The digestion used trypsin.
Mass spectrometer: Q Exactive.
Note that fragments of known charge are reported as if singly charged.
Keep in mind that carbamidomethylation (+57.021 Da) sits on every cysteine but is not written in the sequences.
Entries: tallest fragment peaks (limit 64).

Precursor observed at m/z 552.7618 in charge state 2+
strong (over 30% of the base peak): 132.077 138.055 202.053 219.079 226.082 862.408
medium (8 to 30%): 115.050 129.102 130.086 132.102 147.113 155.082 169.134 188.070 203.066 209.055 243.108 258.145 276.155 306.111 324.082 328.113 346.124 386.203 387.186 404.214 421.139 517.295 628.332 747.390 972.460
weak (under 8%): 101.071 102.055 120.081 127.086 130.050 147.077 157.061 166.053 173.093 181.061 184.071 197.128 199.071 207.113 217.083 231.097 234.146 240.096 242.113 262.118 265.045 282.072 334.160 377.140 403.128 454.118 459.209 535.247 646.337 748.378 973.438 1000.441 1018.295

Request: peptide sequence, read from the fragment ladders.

The precursor, m/z 552.7618 with charge state 2+, has neutral mass 1103.509 Da.

y fragments, read from the C-terminus, starting with one water and one proton (19.018):
y1 147.113: +128.095 = K
y2 276.155: +129.042 = E
y3 404.214: +128.059 = Q
y4 517.295: +113.081 = L/I
y5 646.337: +129.042 = E
y6 747.390: +101.053 = T
y7 862.408: +115.018 = D
The last y ion falls 242.11 short of MH+, which corresponds to possibly E + L/I, or N + Q

Result: <242.11>DTELQEK, incomplete where a mass is shown. L stands for leucine or isoleucine, which have the same mass.

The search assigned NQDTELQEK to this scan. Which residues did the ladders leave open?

The gap of 242.11 is NQ, calculated 242.102.
Whole peptide: calculated 1103.509 Da, measured 1103.509.

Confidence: 99%
Fragment assignments: {"147.113": "y1", "276.155": "y2", "404.214": "y3", "517.295": "y4", "646.337": "y5", "747.390": "y6", "862.408": "y7", "243.108": "b2", "129.102": "y1-H2O", "130.086": "y1-NH3", "258.145": "y2-H2O", "386.203": "y3-H2O", "387.186": "y3-NH3", "628.332": "y5-H2O", "972.460": "y8-H2O", "973.438": "y8-NH3", "226.082": "b2-NH3", "328.113": "int DTE-H2O", "346.124": "int DTE", "459.209": "int DTEL", "101.071": "immonium Q", "102.055": "immonium E"}